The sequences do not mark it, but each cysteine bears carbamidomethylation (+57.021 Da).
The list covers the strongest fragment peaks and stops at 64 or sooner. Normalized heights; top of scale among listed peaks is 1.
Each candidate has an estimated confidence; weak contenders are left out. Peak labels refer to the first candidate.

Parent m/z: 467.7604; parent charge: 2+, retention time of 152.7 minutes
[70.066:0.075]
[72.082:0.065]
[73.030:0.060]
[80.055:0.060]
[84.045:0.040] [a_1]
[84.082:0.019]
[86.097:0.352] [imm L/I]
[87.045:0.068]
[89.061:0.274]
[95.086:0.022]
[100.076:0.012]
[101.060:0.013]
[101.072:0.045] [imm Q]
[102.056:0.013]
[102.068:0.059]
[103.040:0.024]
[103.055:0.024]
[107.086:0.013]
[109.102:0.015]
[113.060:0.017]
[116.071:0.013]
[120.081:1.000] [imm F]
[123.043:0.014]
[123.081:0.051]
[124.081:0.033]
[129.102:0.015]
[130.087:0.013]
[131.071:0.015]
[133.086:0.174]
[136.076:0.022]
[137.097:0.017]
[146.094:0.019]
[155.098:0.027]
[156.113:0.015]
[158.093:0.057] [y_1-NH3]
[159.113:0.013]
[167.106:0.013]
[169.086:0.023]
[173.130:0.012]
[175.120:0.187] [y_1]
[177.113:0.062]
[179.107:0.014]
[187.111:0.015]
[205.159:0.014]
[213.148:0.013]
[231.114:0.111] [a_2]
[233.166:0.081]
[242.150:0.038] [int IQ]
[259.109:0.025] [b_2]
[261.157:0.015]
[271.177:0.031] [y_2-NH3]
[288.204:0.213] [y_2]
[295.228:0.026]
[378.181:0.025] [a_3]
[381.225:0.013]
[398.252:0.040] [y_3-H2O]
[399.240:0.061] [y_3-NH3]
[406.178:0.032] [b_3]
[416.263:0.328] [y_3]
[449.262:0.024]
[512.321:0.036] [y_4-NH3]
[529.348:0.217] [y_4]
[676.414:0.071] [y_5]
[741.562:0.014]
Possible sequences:
1) (pyro)-QFFIQLR | 0.99
Mods: cyclisation to pyroglutamate on the N-terminus
Formula: C46H67N11O10
Monoisotopic mass: 933.5072 Da
Matched intensity: 64%
Bonds covered: 5 of 6
From protein: Tyrosine-protein phosphatase non-receptor type 4 (PTPN4, P29074)
Order not shown by the fragments: Q1-F2

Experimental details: The sample is from Homo sapiens. The sample: strain: CMK; health: myeloid leukemia of Down syndrome (cell line); extract: anti-ARID3A pull-down. The protease used was trypsin. Instrument: Q Exactive HF, HCD.